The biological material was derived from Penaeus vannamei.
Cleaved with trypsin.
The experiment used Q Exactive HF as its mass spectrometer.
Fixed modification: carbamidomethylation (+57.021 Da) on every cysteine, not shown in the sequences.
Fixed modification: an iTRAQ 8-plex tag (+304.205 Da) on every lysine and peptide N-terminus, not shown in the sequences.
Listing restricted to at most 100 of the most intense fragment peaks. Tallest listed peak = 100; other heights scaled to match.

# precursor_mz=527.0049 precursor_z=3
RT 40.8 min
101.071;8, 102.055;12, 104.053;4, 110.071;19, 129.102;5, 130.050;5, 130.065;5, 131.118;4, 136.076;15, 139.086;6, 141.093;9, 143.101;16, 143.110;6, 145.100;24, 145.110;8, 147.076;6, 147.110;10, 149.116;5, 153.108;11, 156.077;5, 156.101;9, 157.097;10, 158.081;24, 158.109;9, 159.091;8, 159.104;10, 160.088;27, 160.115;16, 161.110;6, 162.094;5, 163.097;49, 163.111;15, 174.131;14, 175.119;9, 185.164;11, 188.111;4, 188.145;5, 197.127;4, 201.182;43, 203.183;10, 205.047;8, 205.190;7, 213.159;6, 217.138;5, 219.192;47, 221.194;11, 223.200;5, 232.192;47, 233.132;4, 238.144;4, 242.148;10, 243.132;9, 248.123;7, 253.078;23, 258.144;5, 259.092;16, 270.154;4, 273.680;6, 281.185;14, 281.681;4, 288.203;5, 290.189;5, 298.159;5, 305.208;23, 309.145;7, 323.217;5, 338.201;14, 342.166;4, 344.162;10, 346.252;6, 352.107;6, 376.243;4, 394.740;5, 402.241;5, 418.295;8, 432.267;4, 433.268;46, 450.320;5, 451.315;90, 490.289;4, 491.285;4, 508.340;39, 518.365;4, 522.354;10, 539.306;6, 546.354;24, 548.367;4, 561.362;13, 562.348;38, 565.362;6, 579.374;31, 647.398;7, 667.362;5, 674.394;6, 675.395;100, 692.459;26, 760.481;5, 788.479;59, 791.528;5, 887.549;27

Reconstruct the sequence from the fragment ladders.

Given a precursor m/z of 527.0049 and a charge of 3+, the neutral mass equals 1577.993 Da.

y-ion ladder, read starting at the C-terminus, from H2O plus a proton (19.018):
y1 451.315: +432.297 = K(+304.21)
y2 579.374: +128.059 = Q
y3 692.459: +113.085 = L/I
y4 791.528: +99.069 = V
Delta (MH+ - last y): 787.47 = a stretch that the mass alone does not identify

b series, read from the N-terminus, beginning at a proton (1.007):
b1 433.268: +432.261 = Q with the terminal +304.21
b2 546.354: +113.086 = L/I
b3 675.395: +129.041 = E
b4 788.479: +113.084 = L/I
b5 887.549: +99.070 = V
Between the last b ion and the whole peptide (MH+ - H2O): 673.44 = a stretch that the mass alone does not identify

The sequence assigned to this spectrum is QLEIVIQK, and its computed mass is 1577.997 Da. These steps cannot tell L from I.

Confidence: confident
Fragment assignments: 451.315 [y1] | 579.374 [y2] | 290.189 [y2²⁺] | 692.459 [y3] | 791.528 [y4] | 433.268 [b1] | 546.354 [b2] | 675.395 [b3] | 788.479 [b4] | 887.549 [b5] | 561.362 [y2-H2O] | 562.348 [y2-NH3] | 281.681 [y2-NH3²⁺] | 565.362 [y7-NH3²⁺] | 518.365 [a2] | 647.398 [a3] | 760.481 [a4] | 101.071 [imm(Q)] | 102.055 [imm(E)]